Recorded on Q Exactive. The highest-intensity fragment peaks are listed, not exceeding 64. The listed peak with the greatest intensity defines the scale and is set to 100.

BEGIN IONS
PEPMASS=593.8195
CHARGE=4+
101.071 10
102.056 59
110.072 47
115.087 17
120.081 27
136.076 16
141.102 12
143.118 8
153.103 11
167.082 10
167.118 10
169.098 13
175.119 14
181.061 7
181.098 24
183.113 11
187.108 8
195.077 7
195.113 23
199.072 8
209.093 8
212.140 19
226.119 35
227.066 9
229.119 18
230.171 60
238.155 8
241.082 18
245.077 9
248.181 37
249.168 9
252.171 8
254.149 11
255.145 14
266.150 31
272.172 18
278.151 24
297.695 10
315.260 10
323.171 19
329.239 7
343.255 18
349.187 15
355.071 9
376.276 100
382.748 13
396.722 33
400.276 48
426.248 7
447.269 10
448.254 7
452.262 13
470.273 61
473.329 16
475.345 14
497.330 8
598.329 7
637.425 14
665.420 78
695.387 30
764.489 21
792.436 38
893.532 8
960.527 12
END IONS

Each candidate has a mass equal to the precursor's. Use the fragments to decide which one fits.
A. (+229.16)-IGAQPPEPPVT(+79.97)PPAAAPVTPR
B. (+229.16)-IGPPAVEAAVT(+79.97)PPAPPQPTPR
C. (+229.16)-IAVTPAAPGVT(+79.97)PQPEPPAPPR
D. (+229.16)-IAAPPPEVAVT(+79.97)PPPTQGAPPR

It's B: (+229.16)-IGPPAVEAAVT(+79.97)PPAPPQPTPR. Number of matched b and y ions: 5 for A, 14 for B, 3 for C and 3 for D.

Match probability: 0.99
Peak labels: 101.071 -> Q immonium; 102.056 -> E immonium; 175.119 -> y1; 230.171 -> whole tag; 255.145 -> y2-NH3; 266.150 -> int(PPA); 272.172 -> y2; 315.260 -> a1; 323.171 -> int(PPQ); 343.255 -> b1; 396.722 -> y7++; 400.276 -> b2; 452.262 -> y4-H2O; 470.273 -> y4; 497.330 -> b3; 598.329 -> y5; 637.425 -> a5; 665.420 -> b5; 695.387 -> y6; 764.489 -> b6; 792.436 -> y7; 893.532 -> b7; 960.527 -> y9